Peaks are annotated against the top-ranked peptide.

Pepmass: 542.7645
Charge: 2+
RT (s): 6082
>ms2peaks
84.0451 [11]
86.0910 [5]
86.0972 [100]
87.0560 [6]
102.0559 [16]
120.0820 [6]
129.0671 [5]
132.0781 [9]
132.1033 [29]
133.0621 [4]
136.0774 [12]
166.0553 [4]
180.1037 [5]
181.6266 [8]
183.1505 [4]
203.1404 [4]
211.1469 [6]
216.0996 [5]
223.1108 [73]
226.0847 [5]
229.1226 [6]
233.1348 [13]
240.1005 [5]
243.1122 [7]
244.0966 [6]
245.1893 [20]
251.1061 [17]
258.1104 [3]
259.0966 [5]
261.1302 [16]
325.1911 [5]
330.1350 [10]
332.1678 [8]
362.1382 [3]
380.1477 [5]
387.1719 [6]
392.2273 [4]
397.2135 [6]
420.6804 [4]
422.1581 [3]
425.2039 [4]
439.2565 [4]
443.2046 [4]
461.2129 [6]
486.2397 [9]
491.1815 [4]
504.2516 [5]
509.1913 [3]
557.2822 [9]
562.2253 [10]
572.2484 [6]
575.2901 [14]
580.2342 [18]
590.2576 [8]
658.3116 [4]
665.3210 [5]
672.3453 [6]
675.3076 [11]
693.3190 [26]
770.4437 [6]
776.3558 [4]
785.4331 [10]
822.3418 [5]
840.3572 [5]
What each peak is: 132.1033 = y1, 245.1893 = y2, 392.2273 = y3, 251.1061 = b2, 380.1477 = b3, 509.1913 = b4, 580.2342 = b5, 693.3190 = b6, 840.3572 = b7, 770.4437 = y7-CH4SO, 362.1382 = b3-H2O, 491.1815 = b4-H2O, 562.2253 = b5-H2O, 675.3076 = b6-H2O, 776.3558 = b7-CH4SO, 822.3418 = b7-H2O, 223.1108 = a2, 665.3210 = a6, 233.1348 = LM(+15.99)-CO internal, 259.0966 = EE internal, 261.1302 = LM(+15.99) internal, 330.1350 = EEA internal, 332.1678 = ALM(+15.99) internal, 422.1581 = YEE internal, 461.2129 = EALM(+15.99) internal, 84.0451 = E-H2O immonium, 86.0972 = L/I immonium, 102.0559 = E immonium, 136.0774 = Y immonium
Peptide: SYEEALM(+15.99)IL 0.99
Modified residues: oxidation on M7; Elemental formula: C48H77N9O17S; Share of listed intensity explained: 68%; Backbone bonds with an ion: 7 of 8; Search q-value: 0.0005; Organism: Arabidopsis thaliana; Specificity: one end was not made by the enzyme; Order taken from the database: S1-Y2

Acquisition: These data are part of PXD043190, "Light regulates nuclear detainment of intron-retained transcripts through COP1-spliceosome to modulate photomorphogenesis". The sample is from Arabidopsis thaliana. Recorded for this sample: genotype: DCS2 overexpression (YFP tag); treatment: immunoprecipitation bait DCS2 (YFP tag). The enzyme used for digestion was trypsin. Note that the data were acquired on Orbitrap Fusion with HCD fragmentation.